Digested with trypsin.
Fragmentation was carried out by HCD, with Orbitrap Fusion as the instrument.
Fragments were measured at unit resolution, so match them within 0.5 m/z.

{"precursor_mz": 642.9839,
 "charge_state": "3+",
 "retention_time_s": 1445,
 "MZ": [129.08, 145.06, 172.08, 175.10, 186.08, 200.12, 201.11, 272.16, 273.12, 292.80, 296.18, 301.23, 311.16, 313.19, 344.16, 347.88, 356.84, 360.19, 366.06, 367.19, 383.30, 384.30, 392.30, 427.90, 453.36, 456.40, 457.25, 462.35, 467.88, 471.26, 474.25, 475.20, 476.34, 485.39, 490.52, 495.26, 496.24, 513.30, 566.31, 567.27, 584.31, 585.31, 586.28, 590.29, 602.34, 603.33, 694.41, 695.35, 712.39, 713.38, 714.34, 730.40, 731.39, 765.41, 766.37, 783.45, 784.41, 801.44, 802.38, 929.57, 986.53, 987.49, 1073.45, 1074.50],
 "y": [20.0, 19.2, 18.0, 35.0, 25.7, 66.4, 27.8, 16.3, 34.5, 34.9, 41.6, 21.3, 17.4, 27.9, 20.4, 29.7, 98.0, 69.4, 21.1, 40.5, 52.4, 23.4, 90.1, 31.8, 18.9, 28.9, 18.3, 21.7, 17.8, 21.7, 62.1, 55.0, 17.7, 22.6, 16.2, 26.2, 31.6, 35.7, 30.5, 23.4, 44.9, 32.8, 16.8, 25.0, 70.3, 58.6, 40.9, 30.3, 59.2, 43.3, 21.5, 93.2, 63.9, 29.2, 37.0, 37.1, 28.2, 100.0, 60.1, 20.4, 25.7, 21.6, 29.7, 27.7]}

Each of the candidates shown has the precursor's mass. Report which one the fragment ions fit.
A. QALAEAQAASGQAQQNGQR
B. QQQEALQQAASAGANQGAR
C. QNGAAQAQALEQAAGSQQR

Answer A: QALAEAQAASGQAQQNGQR.

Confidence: very strong
Fragment matches: 801.44 is y7+, 730.40 is y6+, 602.34 is y5+, 360.19 is y3+, 200.12 is b2+, 474.25 is y4+, 802.38 is y7+ M+1, 712.39 is b7+, 584.31 is b6+, 296.18 is b3-NH3+, 694.41 is b7-H2O+, 367.19 is b4-NH3+, 783.45 is b8+, 766.37 is b8-NH3+, 513.30 is b5+, 175.10 is y1+, 427.90 is b9++, 496.24 is b5-NH3+, 566.31 is b6-H2O+, 1073.45 is y10+, 765.41 is b8-H2O+, 313.19 is b3+, 495.26 is b5-H2O+, 986.53 is y9+, 590.29 is b13-H2O++, 471.26 is b10++, 462.35 is b10-H2O++, 929.57 is y8+, 172.08 is a2+